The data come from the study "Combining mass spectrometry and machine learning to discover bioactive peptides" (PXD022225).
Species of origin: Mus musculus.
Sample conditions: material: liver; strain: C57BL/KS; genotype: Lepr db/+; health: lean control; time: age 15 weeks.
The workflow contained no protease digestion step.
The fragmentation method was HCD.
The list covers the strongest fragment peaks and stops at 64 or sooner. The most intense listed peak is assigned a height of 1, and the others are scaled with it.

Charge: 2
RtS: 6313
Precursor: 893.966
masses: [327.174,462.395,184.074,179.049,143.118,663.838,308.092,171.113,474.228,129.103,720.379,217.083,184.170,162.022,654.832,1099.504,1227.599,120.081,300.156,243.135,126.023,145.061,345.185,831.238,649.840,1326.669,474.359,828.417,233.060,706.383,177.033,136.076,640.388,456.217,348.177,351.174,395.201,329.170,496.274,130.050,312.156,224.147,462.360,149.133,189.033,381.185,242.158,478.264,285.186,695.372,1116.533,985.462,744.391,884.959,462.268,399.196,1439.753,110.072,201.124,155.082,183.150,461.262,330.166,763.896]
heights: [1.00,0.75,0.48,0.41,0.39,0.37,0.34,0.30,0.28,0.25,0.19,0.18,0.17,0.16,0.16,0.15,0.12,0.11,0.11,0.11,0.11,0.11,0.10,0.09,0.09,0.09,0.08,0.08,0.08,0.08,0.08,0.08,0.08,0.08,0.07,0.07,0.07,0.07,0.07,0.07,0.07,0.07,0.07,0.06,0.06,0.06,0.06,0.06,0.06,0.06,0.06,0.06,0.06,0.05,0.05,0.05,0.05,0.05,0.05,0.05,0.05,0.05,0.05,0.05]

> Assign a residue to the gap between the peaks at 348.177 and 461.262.
It works out to 113.085, which fits leucine or isoleucine (L/I) (residue mass 113.084).

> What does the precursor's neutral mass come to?
1785.917 Da, calculated as (m/z − 1.00728) × 2.

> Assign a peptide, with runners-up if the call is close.
GIEADDDRLNKVISEL
ID confidence: very strong
Alternative assignments: nothing close

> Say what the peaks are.
a2 143.12; b12++ 663.84; b2 171.11; b13++ 720.38; b12-H2O++ 654.83; b10 1099.50; b11 1227.60; b3 300.16; y2-H2O 243.14; b12 1326.67; b15++ 828.42; y3 348.18; b9 985.46; y13++ 744.39; p-H2O++ 884.96; b13 1439.75; y4 461.26; y3-H2O 330.17; b14++ 763.90

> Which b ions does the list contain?
b2, b3, b9, b10, b11, b12, b13, b14 and b15.

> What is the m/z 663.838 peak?
The peak at m/z 663.838 is the ion b12++, which here means the first 12 residues (GIEADDDRLNKV), charge 2+.

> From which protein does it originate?
Large ribosomal subunit protein P2 (Rplp2, P99027), residues 31 to 46; it is shared, with other genes numbering 1.

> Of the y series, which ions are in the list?
y3, y4 and y13.